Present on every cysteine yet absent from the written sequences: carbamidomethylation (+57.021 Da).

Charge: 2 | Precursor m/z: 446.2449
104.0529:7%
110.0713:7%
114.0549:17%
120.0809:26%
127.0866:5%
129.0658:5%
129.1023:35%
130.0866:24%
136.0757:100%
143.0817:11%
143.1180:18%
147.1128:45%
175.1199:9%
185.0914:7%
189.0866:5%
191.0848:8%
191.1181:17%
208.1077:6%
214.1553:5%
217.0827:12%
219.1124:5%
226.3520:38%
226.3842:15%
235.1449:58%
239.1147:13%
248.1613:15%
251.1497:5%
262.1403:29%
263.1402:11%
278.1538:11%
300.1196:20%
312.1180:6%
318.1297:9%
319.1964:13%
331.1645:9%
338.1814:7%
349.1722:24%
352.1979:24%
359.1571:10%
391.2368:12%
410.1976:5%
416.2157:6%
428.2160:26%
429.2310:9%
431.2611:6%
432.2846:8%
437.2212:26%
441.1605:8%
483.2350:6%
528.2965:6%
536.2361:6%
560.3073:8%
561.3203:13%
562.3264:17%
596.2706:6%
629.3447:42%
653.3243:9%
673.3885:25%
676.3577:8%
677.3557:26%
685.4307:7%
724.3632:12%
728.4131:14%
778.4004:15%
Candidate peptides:
1) YVTHLMK | 90%
Modifications: none | Calculated mass: 890.4684 Da | Backbone bonds with an ion: 6 of 6 | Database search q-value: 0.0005 | Species: Homo sapiens | Observed mass: 890.475 Da
Peak identities: {"M immonium": 104.0529, "H immonium": 110.0713, "y1-H2O": 129.1023, "y1-NH3": 130.0866, "Y immonium": 136.0757, "y1": 147.1128, "a2": 235.1449, "b2": 263.1402, "y2": 278.1538, "internal VTH": 338.1814, "internal THL": 352.1979, "y3": 391.2368, "b4-H2O": 483.2350, "y4": 528.2965, "y5": 629.3447, "y6": 728.4131}

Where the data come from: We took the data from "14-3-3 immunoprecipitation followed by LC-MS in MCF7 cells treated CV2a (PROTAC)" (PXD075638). organism=Homo sapiens. The sample: strain: MCF7; material: cells; extract: pan-14-3-3 immunoprecipitation. Digest: trypsin. Precursors were fragmented using HCD; instrument: Orbitrap Exploris 480.